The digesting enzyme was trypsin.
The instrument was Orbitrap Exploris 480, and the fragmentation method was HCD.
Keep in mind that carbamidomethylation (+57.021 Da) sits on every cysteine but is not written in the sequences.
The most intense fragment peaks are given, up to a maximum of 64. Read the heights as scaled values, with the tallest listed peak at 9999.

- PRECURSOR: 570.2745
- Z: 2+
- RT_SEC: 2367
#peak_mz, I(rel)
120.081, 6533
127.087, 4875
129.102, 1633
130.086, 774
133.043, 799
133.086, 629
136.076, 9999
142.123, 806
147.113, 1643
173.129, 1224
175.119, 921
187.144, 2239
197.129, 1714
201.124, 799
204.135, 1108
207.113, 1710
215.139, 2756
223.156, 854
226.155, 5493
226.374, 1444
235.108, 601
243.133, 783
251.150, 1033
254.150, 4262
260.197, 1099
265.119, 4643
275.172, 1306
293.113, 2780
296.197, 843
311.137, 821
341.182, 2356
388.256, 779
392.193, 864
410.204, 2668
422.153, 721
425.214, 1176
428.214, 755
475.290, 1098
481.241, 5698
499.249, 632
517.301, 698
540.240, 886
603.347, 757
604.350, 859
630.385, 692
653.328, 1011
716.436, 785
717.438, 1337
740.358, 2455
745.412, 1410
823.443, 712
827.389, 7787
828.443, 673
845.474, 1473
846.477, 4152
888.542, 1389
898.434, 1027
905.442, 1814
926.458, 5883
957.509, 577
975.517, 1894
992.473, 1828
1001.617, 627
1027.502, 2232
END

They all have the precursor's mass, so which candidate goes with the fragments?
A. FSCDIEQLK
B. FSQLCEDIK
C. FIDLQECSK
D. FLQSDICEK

It is A, FSCDIEQLK.

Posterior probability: 99%
What each peak is: 147.113 -> y1, 260.197 -> y2, 388.256 -> y3, 517.301 -> y4, 630.385 -> y5, 745.412 -> y6, 905.442 -> y7, 992.473 -> y8, 235.108 -> b2, 129.102 -> y1-H2O, 130.086 -> y1-NH3, 207.113 -> a2, 120.081 -> immonium F, 133.043 -> immonium C(cam)
Likely co-fragmented peptide: LTVSSLDYSR, charge 2, m/z 570.80; its peaks: 175.119 -> y1, 215.139 -> b2, 425.214 -> y3, 540.240 -> y4, 653.328 -> y5, 740.358 -> y6, 827.389 -> y7, 926.458 -> y8, 1027.502 -> y9